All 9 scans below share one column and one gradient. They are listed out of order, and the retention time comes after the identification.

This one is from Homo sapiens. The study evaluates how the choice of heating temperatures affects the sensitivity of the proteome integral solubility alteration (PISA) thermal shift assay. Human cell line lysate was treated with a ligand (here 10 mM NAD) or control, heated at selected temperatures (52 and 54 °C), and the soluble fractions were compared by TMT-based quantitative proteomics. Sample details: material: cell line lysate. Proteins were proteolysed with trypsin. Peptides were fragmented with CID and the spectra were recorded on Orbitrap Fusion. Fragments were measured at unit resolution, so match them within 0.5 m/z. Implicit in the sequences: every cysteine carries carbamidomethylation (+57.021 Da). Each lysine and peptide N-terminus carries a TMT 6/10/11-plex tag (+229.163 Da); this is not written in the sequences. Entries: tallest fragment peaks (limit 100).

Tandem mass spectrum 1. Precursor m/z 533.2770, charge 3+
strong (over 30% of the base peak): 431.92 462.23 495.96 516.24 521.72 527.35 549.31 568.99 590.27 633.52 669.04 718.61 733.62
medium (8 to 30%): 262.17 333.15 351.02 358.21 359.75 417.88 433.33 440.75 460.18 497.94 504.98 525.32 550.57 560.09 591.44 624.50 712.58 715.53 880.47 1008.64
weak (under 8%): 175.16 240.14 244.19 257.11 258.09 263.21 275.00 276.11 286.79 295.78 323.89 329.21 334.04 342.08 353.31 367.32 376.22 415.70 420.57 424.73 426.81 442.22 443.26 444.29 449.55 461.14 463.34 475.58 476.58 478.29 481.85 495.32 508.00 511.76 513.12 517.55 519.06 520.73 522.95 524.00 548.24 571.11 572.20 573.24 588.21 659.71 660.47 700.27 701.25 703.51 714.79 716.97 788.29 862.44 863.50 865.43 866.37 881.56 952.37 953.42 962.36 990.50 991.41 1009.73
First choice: TFAPSFQQEASR
Match confidence: 99%
Peak identities:
mz,ion
175.16,y1
262.17,y2
295.78,y5^2+
333.15,y3
359.75,y6^2+
431.92,b6-H2O^2+
433.33,y7^2+
440.75,b6^2+
460.18,b2-H2O
461.14,b2-H2O M+1
462.23,y4
463.34,y4 M+1
478.29,b2
495.96,b7-H2O^2+
504.98,b7^2+
525.32,y9^2+
527.35,p-H2O^3+
549.31,b3
568.99,b8^2+
572.20,y5-H2O
573.24,y5-NH3
590.27,y5
591.44,y5 M+1
624.50,b9-H2O^2+
633.52,b9^2+
669.04,b10^2+
712.58,b11^2+
862.44,b6-H2O
863.50,b6-H2O M+1
865.43,y7
866.37,y7 M+1
880.47,b6
881.56,b6 M+1
952.37,y8
953.42,y8 M+1
1008.64,b7
1009.73,b7 M+1
RT (min): 12.0

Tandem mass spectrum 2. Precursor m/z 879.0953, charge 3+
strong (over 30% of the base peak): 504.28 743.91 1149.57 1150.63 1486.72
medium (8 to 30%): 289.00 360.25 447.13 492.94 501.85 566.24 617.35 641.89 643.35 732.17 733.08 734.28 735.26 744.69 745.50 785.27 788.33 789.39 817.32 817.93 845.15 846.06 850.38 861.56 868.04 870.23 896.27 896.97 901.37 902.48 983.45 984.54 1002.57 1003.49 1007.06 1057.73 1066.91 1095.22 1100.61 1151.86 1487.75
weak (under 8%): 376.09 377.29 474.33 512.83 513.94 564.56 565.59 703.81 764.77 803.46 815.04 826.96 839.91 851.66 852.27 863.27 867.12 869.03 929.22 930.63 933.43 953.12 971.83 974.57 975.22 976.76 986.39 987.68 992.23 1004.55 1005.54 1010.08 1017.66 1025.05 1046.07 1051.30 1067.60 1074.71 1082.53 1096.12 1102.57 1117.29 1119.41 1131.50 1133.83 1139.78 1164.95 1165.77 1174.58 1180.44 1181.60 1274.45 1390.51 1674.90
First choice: LDGGTDITFPDGDQELDLGSAGGR
Match confidence: 99%
Peak identities:
mz,ion
289.00,y3
360.25,y4
447.13,y5
501.85,b8^2+
504.28,y6
617.35,y7
732.17,y8
733.08,y8 M+1
743.91,y15^2+
788.33,b6
817.32,y16^2+
868.04,y17^2+
896.27,b15^2+
901.37,b7
902.48,b7 M+1
1002.57,b8
1003.49,b8 M+1
1010.08,b17^2+
1057.73,b18-H2O^2+
1066.91,b18^2+
1095.22,b19^2+
1102.57,y11
1131.50,b9-H2O
1149.57,b9
1150.63,b9 M+1
1274.45,y13
1486.72,y15
1487.75,y15 M+1
RT (min): 38.4

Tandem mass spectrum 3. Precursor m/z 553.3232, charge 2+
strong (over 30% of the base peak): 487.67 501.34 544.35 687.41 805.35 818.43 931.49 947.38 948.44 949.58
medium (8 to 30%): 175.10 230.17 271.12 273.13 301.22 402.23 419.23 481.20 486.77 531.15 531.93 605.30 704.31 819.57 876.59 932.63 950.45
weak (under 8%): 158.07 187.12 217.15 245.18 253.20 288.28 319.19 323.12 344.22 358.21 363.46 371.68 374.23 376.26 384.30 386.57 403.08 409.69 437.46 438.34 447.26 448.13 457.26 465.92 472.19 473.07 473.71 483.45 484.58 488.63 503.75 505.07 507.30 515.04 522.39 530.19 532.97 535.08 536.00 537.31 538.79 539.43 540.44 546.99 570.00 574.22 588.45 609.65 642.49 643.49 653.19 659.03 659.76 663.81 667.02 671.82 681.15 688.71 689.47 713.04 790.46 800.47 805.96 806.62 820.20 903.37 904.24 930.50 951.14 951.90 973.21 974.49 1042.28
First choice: ATVWMLR
Match confidence: 99%
Peak identities:
mz,ion
158.07,y1-NH3
175.10,y1
271.12,y2-NH3
273.13,a1
288.28,y2
301.22,b1
374.23,a2
384.30,b2-H2O
402.23,b2
403.08,b2 M+1
419.23,y3
501.34,b3
544.35,p-H2O^2+
605.30,y4
687.41,b4
704.31,y5
790.46,a5
800.47,b5-H2O
805.35,y6
818.43,b5
819.57,b5 M+1
931.49,b6
932.63,b6 M+1
RT (min): 22.8

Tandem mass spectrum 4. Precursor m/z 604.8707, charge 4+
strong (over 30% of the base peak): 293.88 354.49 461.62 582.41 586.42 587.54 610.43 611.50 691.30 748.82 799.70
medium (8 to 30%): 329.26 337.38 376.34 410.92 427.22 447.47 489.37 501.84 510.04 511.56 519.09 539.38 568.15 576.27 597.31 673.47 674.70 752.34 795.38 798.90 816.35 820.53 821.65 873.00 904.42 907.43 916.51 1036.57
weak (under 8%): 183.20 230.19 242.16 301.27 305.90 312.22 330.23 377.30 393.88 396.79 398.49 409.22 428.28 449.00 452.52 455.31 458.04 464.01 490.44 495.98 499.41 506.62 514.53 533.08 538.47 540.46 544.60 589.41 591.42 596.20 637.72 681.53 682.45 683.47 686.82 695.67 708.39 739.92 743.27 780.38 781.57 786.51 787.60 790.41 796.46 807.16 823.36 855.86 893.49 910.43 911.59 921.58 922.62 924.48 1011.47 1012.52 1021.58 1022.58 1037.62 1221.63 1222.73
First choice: VPLAPITDPQQLQLSPLK
Match confidence: 99%
Peak identities:
mz,ion
293.88,y3^2+
301.27,a1
329.26,b1
337.38,y4^2+
354.49,b5^2+
376.34,y1
377.30,y1 M+1
410.92,b6^2+
489.37,y2
490.44,y2 M+1
539.38,b3
540.46,b3 M+1
582.41,a4
586.42,y3
587.54,y3 M+1
610.43,b4
673.47,y4
691.30,y10^2+
748.82,y11^2+
752.34,b12^2+
786.51,y5
787.60,y5 M+1
798.90,y12^2+
816.35,b13^2+
820.53,b6
873.00,b14^2+
904.42,y14^2+
916.51,b15^2+
921.58,b7
1036.57,b8
RT (min): 55.5

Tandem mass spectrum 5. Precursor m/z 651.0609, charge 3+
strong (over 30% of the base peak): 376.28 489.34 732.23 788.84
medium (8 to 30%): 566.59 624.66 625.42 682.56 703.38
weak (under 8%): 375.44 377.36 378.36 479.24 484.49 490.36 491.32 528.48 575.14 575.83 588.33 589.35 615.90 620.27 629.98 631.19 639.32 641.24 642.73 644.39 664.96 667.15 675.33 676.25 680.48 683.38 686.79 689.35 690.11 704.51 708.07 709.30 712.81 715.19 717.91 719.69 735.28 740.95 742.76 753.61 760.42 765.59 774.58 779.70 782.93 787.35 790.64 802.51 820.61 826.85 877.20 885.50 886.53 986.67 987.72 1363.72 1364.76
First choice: QGIFPITYVDVIK
Match confidence: 99%
Peak identities:
mz,ion
376.28,y1
377.36,y1 M+1
489.34,y2
490.36,y2 M+1
528.48,b3
566.59,b8-H2O^2+
588.33,y3
589.35,y3 M+1
624.66,b9^2+
675.33,b4
676.25,b4 M+1
682.56,b10^2+
703.38,y4
704.51,y4 M+1
732.23,b11^2+
788.84,b12^2+
802.51,y5
885.50,b6
886.53,b6 M+1
986.67,b7
987.72,b7 M+1
1363.72,b10
1364.76,b10 M+1
RT (min): 57.0

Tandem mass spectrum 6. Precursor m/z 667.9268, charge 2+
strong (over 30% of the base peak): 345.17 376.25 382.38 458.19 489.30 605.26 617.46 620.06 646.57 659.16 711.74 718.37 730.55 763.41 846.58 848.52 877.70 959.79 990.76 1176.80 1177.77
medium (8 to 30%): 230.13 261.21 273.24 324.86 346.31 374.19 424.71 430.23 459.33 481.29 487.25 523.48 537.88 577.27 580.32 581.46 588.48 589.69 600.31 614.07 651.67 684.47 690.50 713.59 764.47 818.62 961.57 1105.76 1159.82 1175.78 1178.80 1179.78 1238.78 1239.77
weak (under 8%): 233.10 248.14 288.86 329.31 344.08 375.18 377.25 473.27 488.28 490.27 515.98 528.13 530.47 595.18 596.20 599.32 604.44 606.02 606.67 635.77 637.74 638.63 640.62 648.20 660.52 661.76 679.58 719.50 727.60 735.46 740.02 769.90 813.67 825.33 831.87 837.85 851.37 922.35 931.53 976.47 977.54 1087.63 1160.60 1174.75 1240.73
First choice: DIFLQLK
Match confidence: 99%
Peak identities:
mz,ion
345.17,b1
376.25,y1
377.25,y1 M+1
430.23,a2
458.19,b2
459.33,b2 M+1
489.30,y2
490.27,y2 M+1
577.27,a3
599.32,y3-H2O
600.31,y3-NH3
605.26,b3
617.46,y3
659.16,p-H2O^2+
718.37,b4
719.50,b4 M+1
730.55,y4
846.58,b5
877.70,y5
959.79,b6
990.76,y6
RT (min): 37.1

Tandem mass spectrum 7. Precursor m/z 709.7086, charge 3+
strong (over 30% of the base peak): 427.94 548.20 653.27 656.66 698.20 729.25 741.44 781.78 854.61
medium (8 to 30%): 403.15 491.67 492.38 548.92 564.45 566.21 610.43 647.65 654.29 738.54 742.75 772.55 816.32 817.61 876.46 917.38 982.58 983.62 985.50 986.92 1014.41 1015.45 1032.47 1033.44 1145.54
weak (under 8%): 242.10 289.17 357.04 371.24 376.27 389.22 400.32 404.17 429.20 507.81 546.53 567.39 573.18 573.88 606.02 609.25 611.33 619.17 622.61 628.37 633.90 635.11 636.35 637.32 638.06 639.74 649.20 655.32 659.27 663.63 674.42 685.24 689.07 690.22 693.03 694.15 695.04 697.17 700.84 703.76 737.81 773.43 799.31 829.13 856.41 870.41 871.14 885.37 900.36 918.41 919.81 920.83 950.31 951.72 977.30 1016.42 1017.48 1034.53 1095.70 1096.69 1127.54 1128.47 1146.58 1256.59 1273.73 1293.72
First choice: GLPLMIQIDTYSYNNR
Match confidence: 99%
Peak identities:
mz,ion
289.17,y2
400.32,b2
403.15,y3
404.17,y3 M+1
427.94,b6^2+
548.20,y4-H2O or b8^2+
564.45,y9-H2O^2+
566.21,y4
567.39,y4 M+1
610.43,b4
611.33,b4 M+1
637.32,y10^2+
647.65,b10-H2O^2+
653.27,y5
654.29,y5 M+1
656.66,b10^2+
741.44,b5
772.55,b12-H2O^2+
781.78,b12^2+
799.31,y6-NH3
816.32,y6
854.61,b6
900.36,y7-NH3
917.38,y7
918.41,y7 M+1
982.58,b7
983.62,b7 M+1
1014.41,y8-H2O
1032.47,y8
1033.44,y8 M+1
1095.70,b8
1096.69,b8 M+1
1145.54,y9
1146.58,y9 M+1
RT (min): 47.3

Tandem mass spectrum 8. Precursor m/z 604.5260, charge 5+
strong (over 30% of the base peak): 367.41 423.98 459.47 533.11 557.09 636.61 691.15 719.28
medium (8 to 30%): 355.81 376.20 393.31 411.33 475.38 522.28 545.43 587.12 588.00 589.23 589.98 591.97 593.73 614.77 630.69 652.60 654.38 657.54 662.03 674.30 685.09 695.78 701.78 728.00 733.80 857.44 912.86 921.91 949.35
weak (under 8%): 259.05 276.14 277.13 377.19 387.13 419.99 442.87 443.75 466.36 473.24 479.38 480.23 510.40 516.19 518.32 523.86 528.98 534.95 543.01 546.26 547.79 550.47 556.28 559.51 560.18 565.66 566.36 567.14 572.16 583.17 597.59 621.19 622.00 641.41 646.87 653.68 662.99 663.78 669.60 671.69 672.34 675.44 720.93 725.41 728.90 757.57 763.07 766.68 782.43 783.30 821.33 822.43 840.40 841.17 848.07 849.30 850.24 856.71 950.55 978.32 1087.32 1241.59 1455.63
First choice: SDLEM[+15.9949]QYETLQEELM[+15.9949]ALKK
Match confidence: 99%
Peak identities:
mz,ion
367.41,y2^2+
376.20,y1
377.19,y1 M+1
411.33,b5^2+
423.98,y3^2+
459.47,y4^2+
475.38,b6^2+
522.28,y9^3+
533.11,y5^2+
545.43,b3
546.26,b3 M+1
557.09,b7^2+
593.73,y11^3+
636.61,y12^3+
674.30,b4
675.44,b4 M+1
691.15,y13^3+
719.28,b10-H2O^2+
733.80,y2 or y14^3+
821.33,b5
822.43,b5 M+1
921.91,b13^2+
949.35,b6
1241.59,b8
1455.63,b10
RT (min): 57.6

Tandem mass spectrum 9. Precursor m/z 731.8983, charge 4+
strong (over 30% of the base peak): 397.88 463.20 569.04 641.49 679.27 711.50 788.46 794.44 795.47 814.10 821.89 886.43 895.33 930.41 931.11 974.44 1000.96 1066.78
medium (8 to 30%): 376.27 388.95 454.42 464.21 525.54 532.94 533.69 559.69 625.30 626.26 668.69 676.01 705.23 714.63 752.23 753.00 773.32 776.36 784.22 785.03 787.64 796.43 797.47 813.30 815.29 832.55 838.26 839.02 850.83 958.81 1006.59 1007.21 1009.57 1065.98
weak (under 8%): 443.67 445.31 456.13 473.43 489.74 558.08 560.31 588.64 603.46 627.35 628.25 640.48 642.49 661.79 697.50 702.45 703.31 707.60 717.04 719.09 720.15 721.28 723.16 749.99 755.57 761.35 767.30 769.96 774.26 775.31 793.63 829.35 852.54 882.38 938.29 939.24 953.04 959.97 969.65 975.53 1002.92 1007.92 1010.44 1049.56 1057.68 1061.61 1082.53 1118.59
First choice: TEEAIIYSYGFATIASAIPAYSK
Match confidence: 99%
Peak identities:
mz,ion
376.27,y1
397.88,y5^2+
454.42,y6^2+
463.20,y2
464.21,y2 M+1
569.04,y9^2+ or b8^2+
625.30,y10^2+
626.26,y3
627.35,y3 M+1
676.01,y11^2+
697.50,y4
711.50,y12^2+
752.23,b11^2+
773.32,b5
774.26,b5 M+1
794.44,y5
795.47,y5 M+1
813.30,y14^2+
838.26,b13^2+
886.43,b6
895.33,y15^2+ or b14^2+
930.41,b15^2+
974.44,b16^2+
1009.57,b17^2+
1049.56,b7
1065.98,b18^2+
RT (min): 69.2